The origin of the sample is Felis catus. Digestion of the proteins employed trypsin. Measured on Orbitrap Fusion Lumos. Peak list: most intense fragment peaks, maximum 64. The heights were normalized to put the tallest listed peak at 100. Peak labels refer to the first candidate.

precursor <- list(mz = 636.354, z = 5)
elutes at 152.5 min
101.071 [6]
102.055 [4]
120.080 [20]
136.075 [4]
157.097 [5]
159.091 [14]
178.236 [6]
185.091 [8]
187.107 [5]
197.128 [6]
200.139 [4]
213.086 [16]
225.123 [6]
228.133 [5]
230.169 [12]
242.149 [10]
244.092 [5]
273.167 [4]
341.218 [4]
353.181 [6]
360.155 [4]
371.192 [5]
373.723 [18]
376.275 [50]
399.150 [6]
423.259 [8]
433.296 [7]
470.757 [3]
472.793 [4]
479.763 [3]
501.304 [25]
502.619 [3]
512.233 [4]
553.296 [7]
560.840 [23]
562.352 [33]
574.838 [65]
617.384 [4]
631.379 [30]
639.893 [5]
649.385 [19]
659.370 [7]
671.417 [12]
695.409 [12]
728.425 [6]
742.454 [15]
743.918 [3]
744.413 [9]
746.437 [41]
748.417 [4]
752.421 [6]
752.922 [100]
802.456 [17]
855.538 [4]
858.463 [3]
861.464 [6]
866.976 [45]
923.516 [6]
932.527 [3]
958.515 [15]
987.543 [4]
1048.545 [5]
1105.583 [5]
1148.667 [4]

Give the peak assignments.
376.275 → y1 +K[+229.1629]
562.352 → y2 +W
649.385 → y3 +S
746.437 → y4 +P
373.723 → y4^2
861.464 → y5 +D
958.515 → y6 +P
479.763 → y6^2
1105.583 → y7 +F
553.296 → y7^2
423.259 → b3^2 +[+229.1629]-K[+229.1629]EE
472.793 → b4^2 +V
501.304 → b5^2 +G
1148.667 → b6 +F
574.838 → b6^2
631.379 → b7^2 +L
695.409 → b8^2 +Q
752.922 → b9^2 +D
802.456 → b10^2 +V
866.976 → b11^2 +E
923.516 → b12^2 +L
987.543 → b13^2 +Q
273.167 → y2-NH3^2
728.425 → y4-H2O
470.757 → y6-H2O^2
743.918 → b9-H2O^2
744.413 → b9-NH3^2
858.463 → b11-NH3^2
157.097 → int. VG
185.091 → int. PS
200.139 → int. QV-CO
213.086 → int. PD
228.133 → int. QV
242.149 → int. LQ
244.092 → int. QD
341.218 → int. LQV
353.181 → int. ELQ-H2O
360.155 → int. FPD
371.192 → int. ELQ
101.071 → Imm-Q
102.055 → Imm-E
120.080 → Imm-F
159.091 → Imm-W
230.169 → cleaved tag

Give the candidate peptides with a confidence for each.
[+229.1629]-K[+229.1629]EEVGFLQDVELQVFPDPSWK[+229.1629]
ID confidence: 99%
Not ruled out: -